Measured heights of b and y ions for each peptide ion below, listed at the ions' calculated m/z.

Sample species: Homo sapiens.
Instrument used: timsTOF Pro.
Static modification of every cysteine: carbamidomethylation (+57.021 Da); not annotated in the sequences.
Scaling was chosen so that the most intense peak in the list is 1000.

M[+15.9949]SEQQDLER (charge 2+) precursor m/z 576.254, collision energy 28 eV
m/z 304.162 (568)(y2) m/z 364.117 (583)(b3) m/z 417.246 (611)(y3) m/z 492.176 (237)(b4) m/z 532.273 (813)(y4)
m/z 620.234 (1000)(b5) m/z 660.331 (964)(y5) m/z 788.390 (727)(y6) m/z 917.432 (597)(y7) m/z 1004.464 (338)(y8)

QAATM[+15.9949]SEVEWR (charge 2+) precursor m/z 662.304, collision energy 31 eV
m/z 271.140 (1000)(b3) m/z 361.198 (1000)(y2) m/z 372.188 (690)(b4) m/z 490.241 (595)(y3) m/z 589.309 (262)(y4)
m/z 606.255 (685)(b6) m/z 718.352 (637)(y5) m/z 805.384 (1000)(y6) m/z 952.419 (595)(y7) m/z 1053.467 (488)(y8)
m/z 1124.504 (214)(y9) m/z 1149.488 (268)(b10) m/z 1195.541 (369)(y10)

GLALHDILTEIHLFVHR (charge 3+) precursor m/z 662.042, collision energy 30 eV
m/z 242.150 (445)(b3) m/z 576.320 (1000)(y9(2+)) m/z 657.364 (678)(b12(2+)) m/z 671.399 (582)(y5) m/z 720.404 (349)(b7)
m/z 787.440 (699)(b14(2+)) m/z 815.447 (541)(y13(2+)) m/z 833.488 (486)(b8) m/z 871.989 (733)(y14(2+)) m/z 905.504 (589)(b16(2+))

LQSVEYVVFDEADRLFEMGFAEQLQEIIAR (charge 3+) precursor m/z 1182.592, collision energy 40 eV
m/z 246.156 (613)(y2) m/z 329.182 (840)(b3) m/z 359.240 (773)(y3) m/z 557.293 (622)(b5) m/z 601.367 (563)(y5)
m/z 729.425 (639)(y6) m/z 753.393 (1000)(y13(2+)) m/z 819.425 (260)(b7) m/z 842.509 (958)(y7) m/z 891.448 (723)(y15(2+))
m/z 918.493 (773)(b8) m/z 970.568 (202)(y8) m/z 1020.999 (899)(b17(2+)) m/z 1099.611 (76)(y9) m/z 1119.073 (824)(y19(2+))
m/z 1170.648 (210)(y10) m/z 1183.594 (908)(y20(2+)) m/z 1188.564 (782)(b20(2+)) m/z 1224.083 (681)(b21(2+)) m/z 1288.604 (428)(b22(2+))
m/z 1374.738 (101)(y12)

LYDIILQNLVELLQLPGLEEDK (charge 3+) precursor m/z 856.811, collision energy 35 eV
m/z 262.140 (827)(y2) m/z 277.155 (331)(b2) m/z 392.182 (290)(b3) m/z 394.195 (281)(y7(2+)) m/z 450.737 (489)(y8(2+))
m/z 505.266 (353)(b4) m/z 514.767 (356)(y9(2+)) m/z 520.225 (479)(y4) m/z 571.309 (259)(y10(2+)) m/z 618.350 (192)(b5)
m/z 627.851 (274)(y11(2+)) m/z 633.309 (186)(y5) m/z 690.330 (429)(y6) m/z 692.372 (451)(y12(2+)) m/z 731.434 (148)(b6)
m/z 787.383 (1000)(y7) m/z 855.470 (161)(y15(2+)) m/z 859.492 (224)(b7) m/z 900.467 (603)(y8) m/z 919.499 (315)(y16(2+))
m/z 973.535 (148)(b8) m/z 1028.526 (230)(y9) m/z 1086.619 (328)(b9) m/z 1141.610 (344)(y10) m/z 1185.688 (205)(b10)
m/z 1254.694 (208)(y11) m/z 1314.730 (28)(b11) m/z 1383.737 (230)(y12) m/z 1427.814 (60)(b12)

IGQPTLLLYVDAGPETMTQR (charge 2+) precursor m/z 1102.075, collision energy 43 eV
m/z 299.171 (765)(b3) m/z 396.224 (262)(b4) m/z 404.225 (1000)(y3) m/z 497.272 (693)(b5) m/z 610.356 (922)(b6)
m/z 636.313 (274)(y5) m/z 723.440 (955)(b7) m/z 836.524 (503)(b8) m/z 862.409 (425)(y7) m/z 919.430 (480)(y8)
m/z 990.467 (492)(y9) m/z 999.587 (330)(b9) m/z 1098.656 (402)(b10) m/z 1105.494 (246)(y10) m/z 1204.563 (447)(y11)
m/z 1213.683 (246)(b11) m/z 1284.720 (380)(b12) m/z 1341.741 (352)(b13)

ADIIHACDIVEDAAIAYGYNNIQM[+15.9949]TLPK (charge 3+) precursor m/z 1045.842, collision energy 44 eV
m/z 244.166 (589)(y2) m/z 550.298 (480)(b5) m/z 554.776 (370)(b10(2+)) m/z 605.333 (293)(y5) m/z 619.298 (752)(b11(2+))
m/z 676.811 (605)(b12(2+)) m/z 712.330 (378)(b13(2+)) m/z 729.358 (415)(y12(2+)) m/z 733.391 (305)(y6) m/z 747.848 (1000)(b14(2+))
m/z 764.877 (468)(y13(2+)) m/z 781.366 (345)(b7) m/z 804.390 (285)(b15(2+)) m/z 839.909 (402)(b16(2+)) m/z 846.475 (114)(y7)
m/z 896.393 (219)(b8) m/z 960.518 (276)(y8) m/z 1009.477 (224)(b9) m/z 1074.561 (183)(y9) m/z 1108.546 (276)(b10)
m/z 1237.588 (106)(b11) m/z 1237.625 (276)(y10) m/z 1446.681 (589)(b26(2+)) m/z 1528.746 (293)(y13) m/z 1678.811 (37)(b16)

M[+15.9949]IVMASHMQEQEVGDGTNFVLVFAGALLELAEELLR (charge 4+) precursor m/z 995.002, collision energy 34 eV
m/z 288.203 (709)(y2) m/z 401.287 (234)(y3) m/z 530.330 (1000)(y4) m/z 587.756 (282)(b10(2+)) m/z 599.856 (533)(y10(2+))
m/z 635.374 (617)(y11(2+)) m/z 651.786 (542)(b11(2+)) m/z 659.372 (405)(y5) m/z 663.885 (467)(y12(2+)) m/z 716.307 (669)(b12(2+))
m/z 730.409 (339)(y6) m/z 765.841 (418)(b13(2+)) m/z 772.938 (458)(y14(2+)) m/z 794.352 (189)(b14(2+)) m/z 843.493 (577)(y7)
m/z 851.865 (225)(b15(2+)) m/z 879.014 (560)(y16(2+)) m/z 880.376 (260)(b16(2+)) m/z 972.536 (256)(y8) m/z 1045.463 (361)(b9)
m/z 1061.456 (339)(b19(2+)) m/z 1085.620 (251)(y9) m/z 1167.532 (260)(b21(2+)) m/z 1198.704 (256)(y10) m/z 1224.163 (555)(y23(2+))
m/z 1326.119 (286)(b24(2+)) m/z 1326.763 (229)(y12) m/z 1397.800 (207)(y13) m/z 1431.607 (264)(b12)

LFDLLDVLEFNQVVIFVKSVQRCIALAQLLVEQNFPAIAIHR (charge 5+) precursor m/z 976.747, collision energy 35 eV
m/z 376.187 (966)(b3) m/z 489.271 (344)(b4) m/z 583.825 (797)(y10(2+)) m/z 602.355 (1000)(b5) m/z 648.346 (676)(y11(2+))
m/z 697.881 (979)(y12(2+)) m/z 717.382 (142)(b6) m/z 777.473 (480)(y7) m/z 816.450 (162)(b7) m/z 929.534 (291)(b8)
m/z 1166.643 (263)(y10) m/z 1205.645 (263)(b10)

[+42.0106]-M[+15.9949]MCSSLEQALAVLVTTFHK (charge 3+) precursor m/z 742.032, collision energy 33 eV
m/z 633.336 (248)(y5) m/z 664.390 (675)(y12(2+)) m/z 732.404 (242)(y6) m/z 828.970 (1000)(y15(2+)) m/z 845.488 (458)(y7)
m/z 944.556 (146)(y8) m/z 952.501 (414)(y17(2+)) m/z 1015.594 (611)(y9) m/z 1018.021 (892)(y18(2+)) m/z 1327.773 (153)(y12)
m/z 1456.816 (611)(y13)